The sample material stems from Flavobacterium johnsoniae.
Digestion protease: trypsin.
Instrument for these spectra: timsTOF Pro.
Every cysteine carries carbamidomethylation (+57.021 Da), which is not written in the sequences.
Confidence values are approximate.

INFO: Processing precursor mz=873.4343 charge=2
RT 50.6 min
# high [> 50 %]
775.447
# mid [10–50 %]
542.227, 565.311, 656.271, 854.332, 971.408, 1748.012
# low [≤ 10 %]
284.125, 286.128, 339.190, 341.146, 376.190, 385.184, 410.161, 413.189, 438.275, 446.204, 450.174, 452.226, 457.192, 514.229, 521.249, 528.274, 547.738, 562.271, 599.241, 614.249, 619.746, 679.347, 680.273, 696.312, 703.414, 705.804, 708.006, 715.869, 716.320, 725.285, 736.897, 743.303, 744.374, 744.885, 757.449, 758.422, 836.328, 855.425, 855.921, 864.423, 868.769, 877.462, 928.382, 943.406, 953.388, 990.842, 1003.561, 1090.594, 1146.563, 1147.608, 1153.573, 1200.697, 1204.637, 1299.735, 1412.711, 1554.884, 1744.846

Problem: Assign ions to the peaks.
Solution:
452.226  y3 +NYR
565.311  y4 +L
775.447  y6 +PI
1003.561  y8 +EV
1090.594  y9 +S
1147.608  y10 +G
1204.637  y11 +G
715.869  y13++ +PE
744.374  y14++ +G
542.227  b5
599.241  b6 +G
656.271  b7 +G
743.303  b8 +S
971.408  b10 +EV
758.422  y6-NH3
1412.711  y13-H2O
725.285  b8-H2O
854.332  b9-H2O
514.229  a5
864.423  precursor-H2O++
284.125  int. GPE
341.146  int. GPEG
438.275  int. PILN

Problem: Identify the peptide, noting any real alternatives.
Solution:
  [Gln->pyro-Glu]-QFGPEGGSEVPILNYR: very high, 99%